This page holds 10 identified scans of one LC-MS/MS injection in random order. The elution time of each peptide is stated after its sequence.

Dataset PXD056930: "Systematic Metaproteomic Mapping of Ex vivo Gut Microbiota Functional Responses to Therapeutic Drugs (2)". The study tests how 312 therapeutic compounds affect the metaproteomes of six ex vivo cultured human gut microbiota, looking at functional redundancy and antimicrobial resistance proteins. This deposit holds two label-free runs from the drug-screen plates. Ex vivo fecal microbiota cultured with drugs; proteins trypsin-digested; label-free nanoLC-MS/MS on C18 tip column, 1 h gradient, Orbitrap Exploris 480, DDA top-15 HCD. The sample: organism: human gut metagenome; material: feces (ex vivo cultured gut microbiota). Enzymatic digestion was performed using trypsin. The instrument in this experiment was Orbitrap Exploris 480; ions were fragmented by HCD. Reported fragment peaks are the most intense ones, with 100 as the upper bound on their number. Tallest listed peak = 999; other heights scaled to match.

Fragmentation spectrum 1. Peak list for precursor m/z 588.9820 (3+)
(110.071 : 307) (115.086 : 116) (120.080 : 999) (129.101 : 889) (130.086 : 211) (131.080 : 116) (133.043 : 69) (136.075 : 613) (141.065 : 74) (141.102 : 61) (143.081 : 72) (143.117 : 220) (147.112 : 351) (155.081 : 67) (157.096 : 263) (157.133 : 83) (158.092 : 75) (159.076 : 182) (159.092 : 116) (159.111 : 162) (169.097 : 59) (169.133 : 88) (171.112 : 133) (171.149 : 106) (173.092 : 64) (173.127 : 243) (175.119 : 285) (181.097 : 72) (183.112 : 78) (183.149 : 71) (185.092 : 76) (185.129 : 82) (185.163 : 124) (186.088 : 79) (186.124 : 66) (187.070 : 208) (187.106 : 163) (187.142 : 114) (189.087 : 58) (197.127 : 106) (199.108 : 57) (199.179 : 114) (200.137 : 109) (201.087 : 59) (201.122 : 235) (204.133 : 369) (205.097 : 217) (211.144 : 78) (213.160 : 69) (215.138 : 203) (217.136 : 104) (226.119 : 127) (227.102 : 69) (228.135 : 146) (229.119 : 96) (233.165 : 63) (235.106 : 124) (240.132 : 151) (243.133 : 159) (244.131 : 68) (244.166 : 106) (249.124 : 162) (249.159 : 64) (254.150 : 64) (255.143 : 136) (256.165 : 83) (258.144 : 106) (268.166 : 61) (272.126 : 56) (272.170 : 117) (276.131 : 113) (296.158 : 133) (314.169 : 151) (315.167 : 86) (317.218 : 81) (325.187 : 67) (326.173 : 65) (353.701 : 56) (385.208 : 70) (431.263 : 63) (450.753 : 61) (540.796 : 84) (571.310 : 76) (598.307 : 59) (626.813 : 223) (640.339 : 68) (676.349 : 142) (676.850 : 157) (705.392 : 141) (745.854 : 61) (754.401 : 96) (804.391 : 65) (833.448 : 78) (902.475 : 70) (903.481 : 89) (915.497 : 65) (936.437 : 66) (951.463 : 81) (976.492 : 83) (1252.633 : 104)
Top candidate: ASVGVVGN[Deamidated]GDHNLINIGK
Probability: 95%
Also possible: -
Explained peaks: imm(H) 110.071, y(1)-H2O 129.101, y(1)-NH3 130.086, a(2) 131.080, b(2)-H2O 141.065, y(1) 147.112, b(2) 159.076, y(3)^2 159.111, y(2)-H2O 186.124, y(2)-NH3 187.106, y(2) 204.133, int SVG-H2O 226.119, b(3)-H2O 240.132, int SVG 244.131, int VGV 256.165, b(3) 258.144, int VGN[Deamidated] 272.126, b(4) 315.167, y(3) 317.218, y(4) 431.263, y(10)^2 540.796, y(11)^2 598.307, y(12)^2 626.813, y(13)^2 676.349, y(13)^2 M+1 676.850, y(15)^2 754.401, y(12) 1252.633
Elution time: 32.0 minutes

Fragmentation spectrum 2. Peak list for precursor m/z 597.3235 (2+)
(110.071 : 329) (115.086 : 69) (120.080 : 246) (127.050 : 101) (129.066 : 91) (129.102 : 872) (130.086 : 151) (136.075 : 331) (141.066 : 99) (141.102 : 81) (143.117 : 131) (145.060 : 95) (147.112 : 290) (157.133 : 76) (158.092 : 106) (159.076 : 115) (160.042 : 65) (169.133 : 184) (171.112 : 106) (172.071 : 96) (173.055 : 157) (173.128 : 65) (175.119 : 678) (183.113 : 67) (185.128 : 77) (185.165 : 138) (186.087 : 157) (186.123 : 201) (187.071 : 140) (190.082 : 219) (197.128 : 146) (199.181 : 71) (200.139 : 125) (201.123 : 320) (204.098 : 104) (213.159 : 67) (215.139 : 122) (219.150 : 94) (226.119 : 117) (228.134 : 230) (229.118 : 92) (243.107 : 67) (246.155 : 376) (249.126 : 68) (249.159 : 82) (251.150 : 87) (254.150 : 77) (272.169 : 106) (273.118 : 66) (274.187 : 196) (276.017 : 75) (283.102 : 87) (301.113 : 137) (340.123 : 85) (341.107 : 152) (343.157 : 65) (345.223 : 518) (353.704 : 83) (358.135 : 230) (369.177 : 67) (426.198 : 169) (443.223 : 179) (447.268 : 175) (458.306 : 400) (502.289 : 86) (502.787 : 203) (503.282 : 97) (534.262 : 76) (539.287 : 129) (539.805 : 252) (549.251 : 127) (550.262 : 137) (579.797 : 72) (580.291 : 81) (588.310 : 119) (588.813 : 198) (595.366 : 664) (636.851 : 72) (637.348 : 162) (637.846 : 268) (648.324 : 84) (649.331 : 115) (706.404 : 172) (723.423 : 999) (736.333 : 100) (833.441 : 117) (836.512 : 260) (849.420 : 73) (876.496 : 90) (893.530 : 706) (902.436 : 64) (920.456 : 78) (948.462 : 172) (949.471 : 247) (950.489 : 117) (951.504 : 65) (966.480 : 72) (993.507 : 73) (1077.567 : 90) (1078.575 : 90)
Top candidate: N[Deamidated]GQGIQHIAVR
Probability: 99%
Also possible: -
Explained peaks: imm(H) 110.071, int GI-CO 143.117, a(2) 145.060, int IA-CO 157.133, y(1)-NH3 158.092, int GI 171.112, b(2) 173.055, y(1) 175.119, int IA 185.128, int GQ 186.087, int GQG 243.107, int HI 251.150, a(3) 273.118, y(2) 274.187, b(3)-H2O 283.102, b(3) 301.113, b(4)-H2O 340.123, b(4)-NH3 341.107, y(3) 345.223, y(6)-NH3^2 353.704, b(4) 358.135, y(8)^2 447.268, y(4) 458.306, y(9)-NH3^2 502.787, y(10)^2 539.805, p-H2O^2 588.310, p-NH3^2 588.813, y(5) 595.366, y(6)-NH3 706.404, y(6) 723.423, b(7) 736.333, y(7) 836.512, b(8) 849.420, y(8)-NH3 876.496, y(8) 893.530, b(9) 920.456
Elution time: 19.7 minutes

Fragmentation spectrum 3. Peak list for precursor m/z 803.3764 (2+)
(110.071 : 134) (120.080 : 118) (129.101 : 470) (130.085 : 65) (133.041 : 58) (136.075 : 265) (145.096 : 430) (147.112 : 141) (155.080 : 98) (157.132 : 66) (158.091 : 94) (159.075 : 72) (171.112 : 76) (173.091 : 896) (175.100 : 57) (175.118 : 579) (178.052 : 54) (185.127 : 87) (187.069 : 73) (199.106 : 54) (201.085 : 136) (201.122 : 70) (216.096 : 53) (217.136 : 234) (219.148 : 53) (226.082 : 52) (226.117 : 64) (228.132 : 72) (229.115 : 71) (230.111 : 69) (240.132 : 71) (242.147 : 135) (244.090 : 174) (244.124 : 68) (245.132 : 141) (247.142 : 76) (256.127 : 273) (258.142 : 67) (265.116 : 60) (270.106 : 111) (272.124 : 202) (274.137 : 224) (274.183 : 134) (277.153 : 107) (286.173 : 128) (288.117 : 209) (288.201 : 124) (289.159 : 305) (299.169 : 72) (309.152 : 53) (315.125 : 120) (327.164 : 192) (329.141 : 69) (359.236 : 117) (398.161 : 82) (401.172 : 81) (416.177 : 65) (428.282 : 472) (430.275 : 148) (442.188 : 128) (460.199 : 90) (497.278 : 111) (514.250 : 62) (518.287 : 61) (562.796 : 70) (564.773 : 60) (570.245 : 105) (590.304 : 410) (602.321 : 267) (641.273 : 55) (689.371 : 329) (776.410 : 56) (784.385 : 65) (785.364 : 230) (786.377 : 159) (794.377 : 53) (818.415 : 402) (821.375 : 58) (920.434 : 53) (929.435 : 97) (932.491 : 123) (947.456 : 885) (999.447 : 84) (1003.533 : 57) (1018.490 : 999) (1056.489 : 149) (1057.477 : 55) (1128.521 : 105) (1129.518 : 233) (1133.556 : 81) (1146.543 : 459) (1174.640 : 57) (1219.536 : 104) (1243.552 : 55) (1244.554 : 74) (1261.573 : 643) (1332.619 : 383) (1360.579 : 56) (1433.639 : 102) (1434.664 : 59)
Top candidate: TATADQAEEVCAQIR
Probability: 99%
Also possible: -
Explained peaks: a(2) 145.096, b(2)-H2O 155.080, y(1)-NH3 158.091, int AD-CO 159.075, b(2) 173.091, y(1) 175.118, int AD 187.069, int AE 201.085, int EV-CO 201.122, int DQ-CO 216.096, int EV 229.115, int QI 242.147, int DQ 244.090, b(3)-H2O 256.127, int TAD-H2O 270.106, b(3) 274.137, int TAD 288.117, y(2) 288.201, int ADQ 315.125, b(4)-H2O 327.164, int QAE 329.141, int TADQ 416.177, b(5)-H2O 442.188, b(5) 460.199, y(10)-H2O^2 564.773, b(6)-H2O 570.245, y(5) 590.304, y(6) 689.371, y(7) 818.415, y(8)-H2O 929.435, y(8) 947.456, y(9) 1018.490, y(10)-NH3 1129.518, y(10) 1146.543, y(11)-NH3 1244.554, y(11) 1261.573, y(12) 1332.619
Elution time: 27.5 minutes

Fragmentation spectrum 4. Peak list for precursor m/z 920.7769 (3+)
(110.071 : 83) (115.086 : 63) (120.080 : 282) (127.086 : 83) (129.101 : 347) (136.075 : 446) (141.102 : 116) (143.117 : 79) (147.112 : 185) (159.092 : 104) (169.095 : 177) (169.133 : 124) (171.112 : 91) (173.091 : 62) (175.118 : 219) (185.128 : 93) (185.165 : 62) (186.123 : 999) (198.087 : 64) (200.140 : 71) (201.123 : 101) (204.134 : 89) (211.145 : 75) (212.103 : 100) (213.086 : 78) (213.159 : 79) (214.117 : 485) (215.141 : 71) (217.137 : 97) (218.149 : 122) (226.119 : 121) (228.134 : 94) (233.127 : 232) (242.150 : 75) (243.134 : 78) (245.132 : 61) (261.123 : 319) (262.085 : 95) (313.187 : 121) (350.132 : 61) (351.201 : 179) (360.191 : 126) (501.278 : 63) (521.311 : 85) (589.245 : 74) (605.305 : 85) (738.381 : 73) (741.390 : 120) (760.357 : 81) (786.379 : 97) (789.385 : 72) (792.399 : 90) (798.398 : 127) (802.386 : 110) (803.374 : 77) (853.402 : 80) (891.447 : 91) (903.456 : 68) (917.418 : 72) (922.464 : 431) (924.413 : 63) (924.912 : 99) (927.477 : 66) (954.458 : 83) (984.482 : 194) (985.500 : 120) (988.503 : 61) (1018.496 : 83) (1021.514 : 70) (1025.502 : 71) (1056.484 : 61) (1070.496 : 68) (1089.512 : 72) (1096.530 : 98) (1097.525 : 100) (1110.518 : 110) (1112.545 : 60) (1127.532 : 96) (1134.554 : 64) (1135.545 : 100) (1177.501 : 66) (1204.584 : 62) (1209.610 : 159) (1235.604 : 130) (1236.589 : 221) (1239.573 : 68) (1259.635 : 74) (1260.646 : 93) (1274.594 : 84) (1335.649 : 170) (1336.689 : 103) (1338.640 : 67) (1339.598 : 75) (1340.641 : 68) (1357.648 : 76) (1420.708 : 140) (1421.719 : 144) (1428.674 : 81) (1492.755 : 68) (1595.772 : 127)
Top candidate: NVVDNDFLNHTAPNPQGWGYAVFGK
Probability: 99%
Also possible: -
Explained peaks: imm(H) 110.071, imm(F) 120.080, y(1)-H2O 129.101, imm(Y) 136.075, y(1) 147.112, imm(W) 159.092, a(2) 186.123, y(2) 204.134, b(2) 214.117, b(3) 313.187, y(3) 351.201, y(5) 521.311, y(11)^2 605.305, y(7) 741.390, b(8) 917.418, y(17)^2 922.464, y(8) 927.477, y(9) 984.482, y(10) 1112.545, y(11) 1209.610, b(12) 1340.641, y(13) 1420.708, y(13) M+1 1421.719
Elution time: 48.9 minutes

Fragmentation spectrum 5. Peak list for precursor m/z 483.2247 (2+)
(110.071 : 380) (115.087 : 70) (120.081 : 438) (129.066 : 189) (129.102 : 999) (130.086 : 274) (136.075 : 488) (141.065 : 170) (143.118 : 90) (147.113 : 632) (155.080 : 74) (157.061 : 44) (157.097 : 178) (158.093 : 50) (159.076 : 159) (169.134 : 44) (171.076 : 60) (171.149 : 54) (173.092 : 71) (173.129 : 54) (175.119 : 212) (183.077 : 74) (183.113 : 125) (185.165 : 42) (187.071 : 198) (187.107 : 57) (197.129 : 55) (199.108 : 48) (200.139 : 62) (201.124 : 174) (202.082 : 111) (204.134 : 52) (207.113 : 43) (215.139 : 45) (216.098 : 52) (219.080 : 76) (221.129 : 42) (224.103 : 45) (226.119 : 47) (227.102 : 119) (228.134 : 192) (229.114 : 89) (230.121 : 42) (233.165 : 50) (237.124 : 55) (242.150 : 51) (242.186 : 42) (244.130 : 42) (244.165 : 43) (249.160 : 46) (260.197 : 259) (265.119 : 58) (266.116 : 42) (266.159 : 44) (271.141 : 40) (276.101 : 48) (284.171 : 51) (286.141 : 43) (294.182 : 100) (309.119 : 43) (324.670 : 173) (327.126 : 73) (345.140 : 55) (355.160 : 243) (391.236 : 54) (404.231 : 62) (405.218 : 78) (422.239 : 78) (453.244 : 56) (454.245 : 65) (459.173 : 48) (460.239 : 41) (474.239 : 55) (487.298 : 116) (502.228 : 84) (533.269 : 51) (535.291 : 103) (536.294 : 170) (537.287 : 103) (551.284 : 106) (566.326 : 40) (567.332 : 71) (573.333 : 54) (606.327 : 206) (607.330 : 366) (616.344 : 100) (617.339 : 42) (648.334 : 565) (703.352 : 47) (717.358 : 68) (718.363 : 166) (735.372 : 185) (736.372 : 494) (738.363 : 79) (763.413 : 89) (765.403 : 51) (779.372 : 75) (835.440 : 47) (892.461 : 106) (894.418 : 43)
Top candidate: ADMPEQFK
Probability: 99%
Also possible: -
Explained peaks: imm(F) 120.081, y(1)-H2O 129.102, y(1)-NH3 130.086, y(1) 147.113, a(2) 159.076, b(2) 187.071, y(2) 294.182, y(5)^2 324.670, int PEQ 355.160, y(3)-H2O 404.231, y(3)-NH3 405.218, y(3) 422.239, int PEQF 502.228, y(4)-H2O 533.269, y(4) 551.284, y(5) 648.334, y(6) 779.372
Elution time: 20.3 minutes

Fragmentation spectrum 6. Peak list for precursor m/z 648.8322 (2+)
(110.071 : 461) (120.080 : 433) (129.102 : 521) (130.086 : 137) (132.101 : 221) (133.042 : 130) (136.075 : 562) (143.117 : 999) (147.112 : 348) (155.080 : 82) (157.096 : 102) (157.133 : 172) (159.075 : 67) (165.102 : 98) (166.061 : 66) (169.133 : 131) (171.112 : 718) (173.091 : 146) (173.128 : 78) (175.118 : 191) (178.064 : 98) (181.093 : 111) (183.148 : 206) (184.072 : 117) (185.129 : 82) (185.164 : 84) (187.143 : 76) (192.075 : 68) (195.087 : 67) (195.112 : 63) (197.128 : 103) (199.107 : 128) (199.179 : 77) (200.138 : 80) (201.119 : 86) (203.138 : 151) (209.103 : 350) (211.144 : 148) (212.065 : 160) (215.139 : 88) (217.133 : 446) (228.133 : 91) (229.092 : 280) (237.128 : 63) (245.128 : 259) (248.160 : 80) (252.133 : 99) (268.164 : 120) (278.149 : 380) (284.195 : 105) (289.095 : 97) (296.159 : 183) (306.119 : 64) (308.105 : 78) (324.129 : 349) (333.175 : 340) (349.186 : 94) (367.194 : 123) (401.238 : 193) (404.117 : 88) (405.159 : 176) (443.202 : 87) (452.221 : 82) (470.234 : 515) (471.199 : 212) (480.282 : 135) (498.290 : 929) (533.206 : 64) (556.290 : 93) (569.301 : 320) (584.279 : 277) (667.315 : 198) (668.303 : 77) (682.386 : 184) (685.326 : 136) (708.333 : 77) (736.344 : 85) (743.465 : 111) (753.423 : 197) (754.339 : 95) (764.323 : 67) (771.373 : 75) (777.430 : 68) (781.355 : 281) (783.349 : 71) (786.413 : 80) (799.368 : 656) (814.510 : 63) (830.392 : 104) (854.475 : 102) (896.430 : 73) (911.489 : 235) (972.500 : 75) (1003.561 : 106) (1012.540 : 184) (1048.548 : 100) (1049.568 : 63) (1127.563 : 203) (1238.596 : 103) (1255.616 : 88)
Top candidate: AHDFLTNPPTAI
Probability: 99%
Also possible: -
Explained peaks: imm(H) 110.071, imm(F) 120.080, y(1) 132.101, y(2)-H2O 185.129, y(2) 203.138, b(2) 209.103, int PPT-H2O 278.149, int PPT 296.159, b(3)-H2O 306.119, b(3) 324.129, int PPTA 367.194, y(4) 401.238, a(4) 443.202, b(4) 471.199, y(5)-H2O 480.282, y(5) 498.290, a(5) 556.290, b(5) 584.279, b(6)-H2O 667.315, b(6) 685.326, a(7) 771.373, b(7)-H2O 781.355, b(7) 799.368, b(8) 896.430
Elution time: 37.0 minutes

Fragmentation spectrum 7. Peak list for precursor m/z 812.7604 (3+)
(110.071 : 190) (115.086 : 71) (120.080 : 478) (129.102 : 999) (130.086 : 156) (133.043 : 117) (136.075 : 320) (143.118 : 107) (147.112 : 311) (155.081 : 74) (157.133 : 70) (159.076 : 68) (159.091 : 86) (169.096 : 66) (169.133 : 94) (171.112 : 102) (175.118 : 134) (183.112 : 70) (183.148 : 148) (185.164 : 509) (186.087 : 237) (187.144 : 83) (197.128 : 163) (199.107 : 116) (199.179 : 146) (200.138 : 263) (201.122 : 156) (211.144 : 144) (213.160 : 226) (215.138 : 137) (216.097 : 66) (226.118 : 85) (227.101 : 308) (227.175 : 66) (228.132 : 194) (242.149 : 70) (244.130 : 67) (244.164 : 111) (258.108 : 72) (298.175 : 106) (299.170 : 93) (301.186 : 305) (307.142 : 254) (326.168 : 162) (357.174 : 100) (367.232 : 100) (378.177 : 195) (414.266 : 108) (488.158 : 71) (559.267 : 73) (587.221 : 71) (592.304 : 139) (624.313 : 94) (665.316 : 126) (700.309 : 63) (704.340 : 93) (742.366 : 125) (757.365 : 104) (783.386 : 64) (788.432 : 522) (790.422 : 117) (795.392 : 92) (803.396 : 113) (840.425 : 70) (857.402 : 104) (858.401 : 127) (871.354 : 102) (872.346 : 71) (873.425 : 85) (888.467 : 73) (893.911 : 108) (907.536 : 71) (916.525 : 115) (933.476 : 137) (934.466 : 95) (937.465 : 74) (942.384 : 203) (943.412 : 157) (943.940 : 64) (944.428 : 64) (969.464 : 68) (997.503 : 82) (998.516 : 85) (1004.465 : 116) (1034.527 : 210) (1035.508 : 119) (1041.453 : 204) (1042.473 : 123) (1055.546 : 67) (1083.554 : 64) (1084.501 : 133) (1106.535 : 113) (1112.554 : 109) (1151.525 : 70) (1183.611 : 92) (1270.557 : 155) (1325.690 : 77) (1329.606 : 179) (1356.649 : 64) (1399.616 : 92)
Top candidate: LVDDKGNDFFQQLKPVTIAC[Carbamidomethyl]K
Probability: 99%
Also possible: -
Explained peaks: imm(F) 120.080, y(1)-H2O 129.102, y(1)-NH3 130.086, imm(C(cam)) 133.043, y(1) 147.112, a(2) 185.164, b(2) 213.160, int PVT 298.175, y(2) 307.142, y(3) 378.177, y(5) 592.304, b(12)^2 704.340, b(7) 742.366, y(7) 788.432, y(13)^2 790.422, b(8) 857.402, y(8) 916.525, y(16)^2 933.476, b(9) 1004.465, y(19)^2 1112.554, b(10) 1151.525
Elution time: 40.1 minutes

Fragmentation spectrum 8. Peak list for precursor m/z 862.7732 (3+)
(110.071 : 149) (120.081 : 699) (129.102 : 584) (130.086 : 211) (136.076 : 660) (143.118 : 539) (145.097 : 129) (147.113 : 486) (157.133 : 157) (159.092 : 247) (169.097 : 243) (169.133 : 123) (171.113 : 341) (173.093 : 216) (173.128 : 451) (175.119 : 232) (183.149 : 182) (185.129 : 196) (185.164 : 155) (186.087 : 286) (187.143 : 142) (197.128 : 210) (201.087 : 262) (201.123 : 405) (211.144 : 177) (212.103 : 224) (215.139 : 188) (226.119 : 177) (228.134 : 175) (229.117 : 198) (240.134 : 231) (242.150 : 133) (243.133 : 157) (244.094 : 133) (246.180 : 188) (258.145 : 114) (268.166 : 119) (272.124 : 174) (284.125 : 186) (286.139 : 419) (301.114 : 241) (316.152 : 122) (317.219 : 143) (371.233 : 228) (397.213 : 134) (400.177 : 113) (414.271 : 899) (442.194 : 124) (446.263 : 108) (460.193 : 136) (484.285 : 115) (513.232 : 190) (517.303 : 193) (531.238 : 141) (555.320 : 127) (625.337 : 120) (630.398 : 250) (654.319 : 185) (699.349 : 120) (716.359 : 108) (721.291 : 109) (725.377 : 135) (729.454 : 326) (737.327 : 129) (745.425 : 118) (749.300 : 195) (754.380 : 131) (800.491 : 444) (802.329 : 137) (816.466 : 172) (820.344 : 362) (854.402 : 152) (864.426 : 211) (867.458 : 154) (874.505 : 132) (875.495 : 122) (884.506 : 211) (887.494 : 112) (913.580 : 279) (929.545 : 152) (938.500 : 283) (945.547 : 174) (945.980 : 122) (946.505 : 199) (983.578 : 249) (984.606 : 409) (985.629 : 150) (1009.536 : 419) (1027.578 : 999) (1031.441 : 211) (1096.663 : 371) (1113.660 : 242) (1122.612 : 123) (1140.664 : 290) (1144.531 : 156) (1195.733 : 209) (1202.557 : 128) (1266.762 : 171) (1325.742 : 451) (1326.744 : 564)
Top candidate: AVGDEGGYAPNLGSNAEALAVIAEAVK
Probability: 99%
Also possible: -
Explained peaks: y(1)-H2O 129.102, y(1)-NH3 130.086, imm(Y) 136.076, a(2) 143.118, y(1) 147.113, b(2) 171.113, b(3) 228.134, int LGS-H2O 240.134, int EGG 244.094, y(2) 246.180, int LGS 258.145, int VGD 272.124, y(3) 317.219, y(4) 446.263, y(5) 517.303, y(7) 729.454, b(8) 749.300, y(8) 800.491, b(9)-H2O 802.329, b(9) 820.344, y(9) 913.580, y(10) 984.606, b(11) 1031.441, y(11) 1113.660, b(12) 1144.531
Elution time: 55.1 minutes

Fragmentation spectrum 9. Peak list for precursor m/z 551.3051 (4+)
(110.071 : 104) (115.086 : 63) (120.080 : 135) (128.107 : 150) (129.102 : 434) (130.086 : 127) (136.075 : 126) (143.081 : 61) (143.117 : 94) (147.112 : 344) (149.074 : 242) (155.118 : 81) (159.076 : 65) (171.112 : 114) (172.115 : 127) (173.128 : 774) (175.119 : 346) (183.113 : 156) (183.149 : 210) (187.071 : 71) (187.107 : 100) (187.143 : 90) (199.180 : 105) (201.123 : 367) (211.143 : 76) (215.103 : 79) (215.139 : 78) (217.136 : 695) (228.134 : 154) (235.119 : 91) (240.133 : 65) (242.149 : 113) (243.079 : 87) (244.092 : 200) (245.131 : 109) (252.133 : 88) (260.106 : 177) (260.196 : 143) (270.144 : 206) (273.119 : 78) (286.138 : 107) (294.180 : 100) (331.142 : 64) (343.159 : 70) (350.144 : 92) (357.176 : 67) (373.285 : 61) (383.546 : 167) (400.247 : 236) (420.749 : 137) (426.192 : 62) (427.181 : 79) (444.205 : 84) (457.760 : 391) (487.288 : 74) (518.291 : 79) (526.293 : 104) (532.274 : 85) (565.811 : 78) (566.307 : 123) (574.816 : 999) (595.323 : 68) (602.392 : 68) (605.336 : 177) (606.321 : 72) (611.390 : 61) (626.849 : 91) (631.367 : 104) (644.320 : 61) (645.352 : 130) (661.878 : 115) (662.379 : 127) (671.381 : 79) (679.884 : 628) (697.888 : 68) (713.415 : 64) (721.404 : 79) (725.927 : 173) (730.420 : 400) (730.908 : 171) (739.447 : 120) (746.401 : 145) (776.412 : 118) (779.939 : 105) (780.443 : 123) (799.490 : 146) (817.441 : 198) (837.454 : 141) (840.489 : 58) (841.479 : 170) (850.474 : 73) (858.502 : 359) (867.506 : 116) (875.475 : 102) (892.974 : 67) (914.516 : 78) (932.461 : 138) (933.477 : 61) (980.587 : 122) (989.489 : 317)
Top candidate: VTSIQDVTPIPHN[Deamidated]GVRPSKR
Probability: 99%
Also possible: -
Explained peaks: imm(H) 110.071, a(2) 173.128, y(1) 175.119, b(2)-H2O 183.113, b(2) 201.123, y(5)^3 215.139, b(3)-H2O 270.144, int QDV 343.159, int PHN[Deamidated] 350.144, int IQD 357.176, y(10)^3 383.546, y(7)^2 400.247, int SIQD 444.205, y(8)^2 457.760, y(9)^2 526.293, y(10)-H2O^2 565.811, y(10)-NH3^2 566.307, y(10)^2 574.816, y(11)^2 631.367, b(6) 644.320, y(12)-NH3^2 671.381, y(12)^2 679.884, y(13)-H2O^2 721.404, y(14)^2 779.939, y(14)^2 M+1 780.443, y(7) 799.490, y(15)^2 837.454, y(16)-NH3^2 892.974, y(8) 914.516
Elution time: 23.8 minutes

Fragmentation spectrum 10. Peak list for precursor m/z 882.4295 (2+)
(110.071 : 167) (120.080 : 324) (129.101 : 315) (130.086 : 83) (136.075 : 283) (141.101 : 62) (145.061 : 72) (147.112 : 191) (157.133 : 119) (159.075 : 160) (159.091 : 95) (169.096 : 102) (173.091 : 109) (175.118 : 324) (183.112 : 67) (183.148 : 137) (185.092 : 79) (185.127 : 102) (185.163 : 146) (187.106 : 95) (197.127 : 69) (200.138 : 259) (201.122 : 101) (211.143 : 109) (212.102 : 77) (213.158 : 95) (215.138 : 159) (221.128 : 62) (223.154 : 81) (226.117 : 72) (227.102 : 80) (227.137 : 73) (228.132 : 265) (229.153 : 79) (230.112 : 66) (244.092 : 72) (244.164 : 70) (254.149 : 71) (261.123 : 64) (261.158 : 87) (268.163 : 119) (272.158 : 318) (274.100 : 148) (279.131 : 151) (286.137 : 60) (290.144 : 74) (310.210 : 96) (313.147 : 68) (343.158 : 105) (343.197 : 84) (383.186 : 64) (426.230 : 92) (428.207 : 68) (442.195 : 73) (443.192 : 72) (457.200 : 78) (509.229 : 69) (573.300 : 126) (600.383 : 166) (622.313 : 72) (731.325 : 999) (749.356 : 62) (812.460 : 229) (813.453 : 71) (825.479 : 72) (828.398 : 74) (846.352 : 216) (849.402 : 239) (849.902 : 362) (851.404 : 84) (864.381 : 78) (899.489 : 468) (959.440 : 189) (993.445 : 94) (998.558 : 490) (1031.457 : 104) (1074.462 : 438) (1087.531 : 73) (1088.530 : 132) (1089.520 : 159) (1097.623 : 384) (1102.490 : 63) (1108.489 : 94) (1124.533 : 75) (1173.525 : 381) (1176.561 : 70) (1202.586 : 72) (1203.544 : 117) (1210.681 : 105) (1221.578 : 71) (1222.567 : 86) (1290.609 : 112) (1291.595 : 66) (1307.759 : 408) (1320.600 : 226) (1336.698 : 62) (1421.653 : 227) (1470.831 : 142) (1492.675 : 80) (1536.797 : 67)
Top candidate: SALATFVDIDPQSEDR
Probability: 99%
Also possible: -
Explained peaks: imm(F) 120.080, b(2) 159.075, y(1) 175.118, a(3) 244.164, b(3)-H2O 254.149, b(3) 272.158, y(2) 290.144, int PQS 313.147, b(4) 343.197, b(5)-H2O 426.230, b(6)-H2O 573.300, y(6) 731.325, y(7) 846.352, y(8) 959.440, y(9) 1074.462, y(10) 1173.525, y(11) 1320.600, y(12) 1421.653, y(13) 1492.675
Elution time: 41.0 minutes